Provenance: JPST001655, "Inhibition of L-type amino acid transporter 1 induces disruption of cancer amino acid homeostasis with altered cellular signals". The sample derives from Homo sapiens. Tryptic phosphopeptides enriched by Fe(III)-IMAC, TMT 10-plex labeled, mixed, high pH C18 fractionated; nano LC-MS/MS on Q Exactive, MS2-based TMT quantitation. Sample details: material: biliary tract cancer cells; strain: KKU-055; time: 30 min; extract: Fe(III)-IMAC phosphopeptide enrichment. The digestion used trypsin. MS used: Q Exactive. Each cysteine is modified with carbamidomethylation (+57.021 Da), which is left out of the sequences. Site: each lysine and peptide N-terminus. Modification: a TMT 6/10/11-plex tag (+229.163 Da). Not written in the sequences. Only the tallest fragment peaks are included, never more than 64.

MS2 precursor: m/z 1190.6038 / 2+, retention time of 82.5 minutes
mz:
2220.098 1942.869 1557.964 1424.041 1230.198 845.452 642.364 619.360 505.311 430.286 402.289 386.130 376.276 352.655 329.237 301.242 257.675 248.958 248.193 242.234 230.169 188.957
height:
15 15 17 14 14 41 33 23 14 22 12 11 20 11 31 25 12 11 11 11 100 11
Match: VTPDIEES(+79.97)LLEPENEK [0.90]
Modified residues: phosphorylation on S8; Molecular formula: C95[13C]8H169N20[15N]2O39P; Calculated monoisotopic mass: 2379.1864 Da; Precursor error: +2.8 ppm; Share of listed intensity explained: 68%; Observed mass: 2379.193 Da
Peak labels:
mz,ion
230.169,cleaved tag
845.452,y5
642.364,b4
329.237,b1
301.242,a1
619.360,y3
430.286,b2
376.276,y1
505.311,y2
402.289,a2